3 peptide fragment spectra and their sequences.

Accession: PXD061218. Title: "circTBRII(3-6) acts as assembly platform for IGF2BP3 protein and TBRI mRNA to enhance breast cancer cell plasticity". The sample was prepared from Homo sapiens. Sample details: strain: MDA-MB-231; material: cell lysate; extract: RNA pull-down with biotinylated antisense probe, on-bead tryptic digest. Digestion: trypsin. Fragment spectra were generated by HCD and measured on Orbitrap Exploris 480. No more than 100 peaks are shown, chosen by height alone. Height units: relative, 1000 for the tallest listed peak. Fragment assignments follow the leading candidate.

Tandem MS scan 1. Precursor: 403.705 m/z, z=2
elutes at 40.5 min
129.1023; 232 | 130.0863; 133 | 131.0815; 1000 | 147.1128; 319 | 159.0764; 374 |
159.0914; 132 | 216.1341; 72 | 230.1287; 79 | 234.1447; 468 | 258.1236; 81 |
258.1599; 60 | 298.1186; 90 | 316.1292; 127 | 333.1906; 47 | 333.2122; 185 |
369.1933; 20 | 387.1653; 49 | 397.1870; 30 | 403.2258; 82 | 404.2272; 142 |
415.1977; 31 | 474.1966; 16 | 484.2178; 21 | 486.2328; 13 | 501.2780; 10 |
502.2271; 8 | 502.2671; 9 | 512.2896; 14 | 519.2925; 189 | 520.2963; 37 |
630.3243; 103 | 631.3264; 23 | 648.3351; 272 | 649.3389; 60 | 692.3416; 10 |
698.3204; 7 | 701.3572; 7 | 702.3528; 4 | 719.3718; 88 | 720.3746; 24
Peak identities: 129.1023 (y1-H2O+); 130.0863 (y1-NH3+); 131.0815 (a2+); 147.1128 (y1+); 159.0764 (b2+); 159.0914 (imm W); 216.1341 (y2-H2O+); 234.1447 (y2+); 298.1186 (internal EW-H2O); 316.1292 (internal EW); 333.2122 (y3+); 387.1653 (internal AEW); 397.1870 (internal EWV-H2O); 415.1977 (internal EWV); 474.1966 (b4+); 486.2328 (internal AEWV); 501.2780 (y4-H2O+); 502.2271 (internal EWVS); 502.2671 (y4-NH3+); 519.2925 (y4+); 520.2963 (y4+ isotope); 630.3243 (y5-H2O+); 631.3264 (y5-H2O+ isotope); 648.3351 (y5+); 649.3389 (y5+ isotope); 701.3572 (y6-H2O+); 719.3718 (y6+); 720.3746 (y6+ isotope)
Interpretation: SAEWVSK, 0.99
Protein match: ATP-dependent DNA/RNA helicase DHX36 (DHX36, Q9H2U1) | Location: 587-593

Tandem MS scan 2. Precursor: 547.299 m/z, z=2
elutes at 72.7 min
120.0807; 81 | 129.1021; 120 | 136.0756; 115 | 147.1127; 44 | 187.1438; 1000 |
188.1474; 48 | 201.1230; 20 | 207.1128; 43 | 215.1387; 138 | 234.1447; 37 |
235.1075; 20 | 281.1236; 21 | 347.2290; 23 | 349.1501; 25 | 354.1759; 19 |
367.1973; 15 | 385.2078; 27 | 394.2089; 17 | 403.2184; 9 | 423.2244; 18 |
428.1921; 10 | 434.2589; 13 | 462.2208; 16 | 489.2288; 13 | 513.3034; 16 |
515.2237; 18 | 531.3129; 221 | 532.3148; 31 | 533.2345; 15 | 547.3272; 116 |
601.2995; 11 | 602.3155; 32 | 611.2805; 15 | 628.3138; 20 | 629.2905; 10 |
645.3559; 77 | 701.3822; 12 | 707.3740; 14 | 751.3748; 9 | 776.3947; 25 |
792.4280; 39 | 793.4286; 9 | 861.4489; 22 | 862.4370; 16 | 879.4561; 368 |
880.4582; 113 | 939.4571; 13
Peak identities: 120.0807 (imm F); 129.1021 (y1-H2O+); 147.1127 (y1+); 187.1438 (a2+); 188.1474 (a2+ isotope); 201.1230 (internal IS); 207.1128 (internal SF-CO); 215.1387 (b2+); 234.1447 (y2+); 235.1075 (internal SF); 347.2290 (y3+); 349.1501 (internal SFN); 385.2078 (internal PSLS); 434.2589 (y4+); 513.3034 (y5-H2O+); 531.3129 (y5+); 532.3148 (y5+ isotope); 645.3559 (y6+); 792.4280 (y7+); 793.4286 (y7+ isotope); 861.4489 (y8-H2O+); 862.4370 (y8-NH3+); 879.4561 (y8+); 880.4582 (y8+ isotope)
Interpretation: TISFNPSLSK, 0.99
Protein match: RecQ-mediated genome instability protein 1 (RMI1, Q9H9A7) | Location: 593-602

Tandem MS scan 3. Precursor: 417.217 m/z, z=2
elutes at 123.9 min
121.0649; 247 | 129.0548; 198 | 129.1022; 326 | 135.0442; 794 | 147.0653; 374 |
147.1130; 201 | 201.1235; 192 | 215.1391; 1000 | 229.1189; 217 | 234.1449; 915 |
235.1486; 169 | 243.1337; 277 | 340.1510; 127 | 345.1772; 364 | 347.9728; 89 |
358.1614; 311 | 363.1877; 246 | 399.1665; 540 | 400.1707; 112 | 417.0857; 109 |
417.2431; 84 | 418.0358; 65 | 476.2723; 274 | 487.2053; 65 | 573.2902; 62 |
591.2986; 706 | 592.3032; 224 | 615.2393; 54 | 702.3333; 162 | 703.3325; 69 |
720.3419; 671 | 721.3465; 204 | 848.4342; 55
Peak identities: 129.1022 (y1-H2O+); 147.1130 (y1+); 201.1235 (internal DI-CO); 215.1391 (a2+); 229.1189 (internal DI); 234.1449 (y2+); 235.1486 (y2+ isotope); 243.1337 (b2+); 340.1510 (b3-H2O+); 345.1772 (y3-H2O+); 358.1614 (b3+); 363.1877 (y3+); 476.2723 (y4+); 487.2053 (internal EDIE); 573.2902 (y5-H2O+); 591.2986 (y5+); 592.3032 (y5+ isotope); 702.3333 (y6-H2O+); 703.3325 (y6-H2O+ isotope); 720.3419 (y6+); 721.3465 (y6+ isotope)
Interpretation: LEDIESK, 0.99
Protein match: X-ray repair cross-complementing protein 5 (XRCC5, P13010) | Location: 91-97